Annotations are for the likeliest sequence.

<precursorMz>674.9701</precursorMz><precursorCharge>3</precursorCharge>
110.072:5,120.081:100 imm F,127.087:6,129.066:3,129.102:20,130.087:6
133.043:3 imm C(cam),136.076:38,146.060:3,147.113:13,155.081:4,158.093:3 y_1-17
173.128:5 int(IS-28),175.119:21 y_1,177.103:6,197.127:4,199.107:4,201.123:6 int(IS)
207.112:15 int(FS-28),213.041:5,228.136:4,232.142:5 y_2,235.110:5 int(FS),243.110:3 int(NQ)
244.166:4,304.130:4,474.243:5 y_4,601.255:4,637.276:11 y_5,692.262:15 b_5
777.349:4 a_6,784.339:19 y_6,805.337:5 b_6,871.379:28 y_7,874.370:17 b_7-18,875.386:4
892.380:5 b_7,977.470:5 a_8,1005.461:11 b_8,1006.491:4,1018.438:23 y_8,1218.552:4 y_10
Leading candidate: RQC(cam)SC(cam)ISIFSFM(diox)NQGR (prob. 90%)
Modified residues: carbamidomethylation on C3, carbamidomethylation on C5 and dioxidation on M12
Formula: C82H131N27O27S3
Calculated monoisotopic mass: 2021.8870 Da
Precursor mass error: +0.7 ppm
Bonds covered: 10 of 15
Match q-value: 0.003
From protein: Scleritin (I1VRM5)
Protein positions: 89-104
Order not fixed by the main ion series: R1-C5, N13-Q14

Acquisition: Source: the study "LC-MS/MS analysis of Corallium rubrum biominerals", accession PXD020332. Source organism: Corallium rubrum. Sample details: material: axial skeleton; extract: insoluble organic matrix (acetic acid insoluble); setting: aquarium-cultured colonies, 18 °C seawater. Peptides were generated by digestion with trypsin. Instrument used: Q Exactive HF.